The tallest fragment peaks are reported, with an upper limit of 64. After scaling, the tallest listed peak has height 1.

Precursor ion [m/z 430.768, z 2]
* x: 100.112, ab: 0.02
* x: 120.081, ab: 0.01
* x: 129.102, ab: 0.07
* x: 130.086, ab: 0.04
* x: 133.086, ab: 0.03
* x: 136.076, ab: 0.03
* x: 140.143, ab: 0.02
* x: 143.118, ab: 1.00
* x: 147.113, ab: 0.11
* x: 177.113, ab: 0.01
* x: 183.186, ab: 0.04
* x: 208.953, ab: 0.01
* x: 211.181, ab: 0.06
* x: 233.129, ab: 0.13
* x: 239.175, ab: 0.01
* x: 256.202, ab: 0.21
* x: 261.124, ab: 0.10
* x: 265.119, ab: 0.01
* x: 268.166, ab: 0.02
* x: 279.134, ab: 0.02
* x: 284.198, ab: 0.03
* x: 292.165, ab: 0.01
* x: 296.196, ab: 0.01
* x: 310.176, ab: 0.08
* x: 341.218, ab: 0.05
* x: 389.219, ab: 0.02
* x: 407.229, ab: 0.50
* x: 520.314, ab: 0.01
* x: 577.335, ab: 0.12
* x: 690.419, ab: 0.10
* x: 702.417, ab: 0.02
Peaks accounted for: 129.102 [y1-18], 130.086 [y1-17], 136.076 [immonium Y], 143.118 [a1], 147.113 [y1], 233.129 [int(PY-28)], 256.202 [a2], 261.124 [int(PY)], 268.166 [int(GIP)], 284.198 [b2], 292.165 [y2-18], 310.176 [y2], 341.218 [b3], 389.219 [y3-18], 407.229 [y3], 520.314 [y4], 577.335 [y5], 690.419 [y6]
ID: [+57.0215]-ILGIPYK (probable)
Modifications: carbamidomethylation on the N-terminus
Share of listed intensity explained: 90%
Backbone bonds with an ion: 6 of 6
Protein match: Serpin B13 (SERPINB13, Q9UIV8)

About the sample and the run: The specimen is from Homo sapiens. The study evaluates tape stripping of the stratum corneum as a non-invasive way to profile the skin proteome in actinic keratosis. Tape strips from lesional and normal skin of five patients were analysed by label-free LC-MS/MS, each in two technical replicate injections. Sample conditions: material: skin stratum corneum (tape strip); clinical group: normal skin. Digested with trypsin. The fragmentation method was HCD, and the measurements were made on Q Exactive.